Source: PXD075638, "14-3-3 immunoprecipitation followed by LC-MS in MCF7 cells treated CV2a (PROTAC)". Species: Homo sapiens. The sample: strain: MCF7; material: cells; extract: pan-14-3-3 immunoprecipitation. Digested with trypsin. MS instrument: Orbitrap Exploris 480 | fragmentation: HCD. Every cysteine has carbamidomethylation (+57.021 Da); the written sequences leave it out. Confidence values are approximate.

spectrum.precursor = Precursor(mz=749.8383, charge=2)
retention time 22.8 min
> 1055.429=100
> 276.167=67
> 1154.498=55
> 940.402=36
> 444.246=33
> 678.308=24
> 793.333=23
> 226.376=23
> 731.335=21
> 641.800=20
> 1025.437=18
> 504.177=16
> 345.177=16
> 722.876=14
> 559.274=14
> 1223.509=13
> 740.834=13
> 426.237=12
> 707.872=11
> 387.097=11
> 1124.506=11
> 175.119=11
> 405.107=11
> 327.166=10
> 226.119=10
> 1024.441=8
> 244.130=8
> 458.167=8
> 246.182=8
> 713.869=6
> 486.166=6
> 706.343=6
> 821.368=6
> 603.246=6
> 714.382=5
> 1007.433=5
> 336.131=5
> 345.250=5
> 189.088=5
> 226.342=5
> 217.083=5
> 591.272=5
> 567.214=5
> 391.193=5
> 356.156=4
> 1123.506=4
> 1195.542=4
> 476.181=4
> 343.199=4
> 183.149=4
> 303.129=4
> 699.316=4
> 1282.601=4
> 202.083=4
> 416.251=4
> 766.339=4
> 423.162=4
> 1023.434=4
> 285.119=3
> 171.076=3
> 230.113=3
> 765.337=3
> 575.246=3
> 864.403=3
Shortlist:
* TDKVDFDSAEDTR (secure)
Precursor mass error: +2.5 ppm
Cleavages seen: 11 of 12
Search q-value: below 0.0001
From protein: DENN domain-containing protein 4C (DENND4C, Q5VZ89)
Protein's organism: Homo sapiens
Neutral mass: 1497.662 Da
Peak labels:
> 1055.429=100 <y9>
> 276.167=67 <y2>
> 1154.498=55 <y10>
> 940.402=36 <y8>
> 444.246=33 <b4>
> 678.308=24 <y6>
> 793.333=23 <y7>
> 226.376=23 <?>
> 731.335=21 <?>
> 641.800=20 <y11^2>
> 1025.437=18 <?>
> 504.177=16 <?>
> 345.177=16 <b3>
> 722.876=14 <?>
> 559.274=14 <b5>
> 1223.509=13 <b11>
> 740.834=13 <parent-18^2>
> 426.237=12 <b4-18>
> 707.872=11 <?>
> 387.097=11 <?>
> 1124.506=11 <?>
> 175.119=11 <y1>
> 405.107=11 <?>
> 327.166=10 <b3-18>
> 226.119=10 <?>
> 1024.441=8 <?>
> 244.130=8 <internal DK>
> 458.167=8 <?>
> 246.182=8 <?>
> 713.869=6 <?>
> 486.166=6 <?>
> 706.343=6 <b6>
> 821.368=6 <b7>
> 603.246=6 <?>
> 714.382=5 <?>
> 1007.433=5 <?>
> 336.131=5 <?>
> 345.250=5 <?>
> 189.088=5 <a2>
> 226.342=5 <?>
> 217.083=5 <b2>
> 591.272=5 <y5>
> 567.214=5 <?>
> 391.193=5 <y3>
> 356.156=4 <?>
> 1123.506=4 <?>
> 1195.542=4 <?>
> 476.181=4 <?>
> 343.199=4 <internal DKV>
> 183.149=4 <?>
> 303.129=4 <?>
> 699.316=4 <y12^2>
> 1282.601=4 <y11>
> 202.083=4 <?>
> 416.251=4 <a4>
> 766.339=4 <?>
> 423.162=4 <?>
> 1023.434=4 <?>
> 285.119=3 <?>
> 171.076=3 <?>
> 230.113=3 <?>
> 765.337=3 <?>
> 575.246=3 <?>
> 864.403=3 <?>